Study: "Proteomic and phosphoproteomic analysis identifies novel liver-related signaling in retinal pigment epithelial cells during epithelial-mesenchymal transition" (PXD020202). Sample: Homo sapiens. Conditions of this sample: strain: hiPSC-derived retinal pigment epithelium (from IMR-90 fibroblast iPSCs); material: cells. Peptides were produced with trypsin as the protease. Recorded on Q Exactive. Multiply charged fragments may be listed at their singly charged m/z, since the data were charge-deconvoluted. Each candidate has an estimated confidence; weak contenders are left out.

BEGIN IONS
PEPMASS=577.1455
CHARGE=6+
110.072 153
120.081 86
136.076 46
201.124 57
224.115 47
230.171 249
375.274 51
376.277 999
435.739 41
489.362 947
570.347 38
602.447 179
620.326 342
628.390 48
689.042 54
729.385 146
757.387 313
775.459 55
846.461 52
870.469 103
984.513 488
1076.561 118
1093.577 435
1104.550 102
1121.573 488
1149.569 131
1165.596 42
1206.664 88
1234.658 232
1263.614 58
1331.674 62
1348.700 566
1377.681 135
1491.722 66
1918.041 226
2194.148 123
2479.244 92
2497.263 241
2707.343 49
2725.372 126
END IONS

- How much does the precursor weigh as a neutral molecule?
  3456.829 Da, found by subtracting 1.00728 from the m/z and multiplying the difference by 6.

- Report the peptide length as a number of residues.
  Residues: 23.

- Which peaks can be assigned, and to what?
  376.277 is y1 | 489.362 is y2 | 602.447 is y3 | 620.326 is b3 | 757.387 is b4 | 870.469 is b5 | 435.739 is b5++ | 984.513 is b6 | 1121.573 is b7 | 1234.658 is b8 | 1348.700 is b9 | 1918.041 is b12 | 689.042 is b13+++ | 2194.148 is b14 | 2497.263 is b17 | 2725.372 is b19 | 1104.550 is b7-NH3 | 1331.674 is b9-NH3 | 2479.244 is b17-H2O | 2707.343 is b19-H2O | 1093.577 is a7 | 1206.664 is a8 | 570.347 is PDK[+229.1629] internal | 846.461 is PDK[+229.1629]FE internal | 110.072 is H immonium | 120.081 is F immonium | 230.171 is whole tag

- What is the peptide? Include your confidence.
  [+229.1629]-QFDHLNHLNPDK[+229.1629]FESTDLDMLIK[+229.1629] (very high, 99%)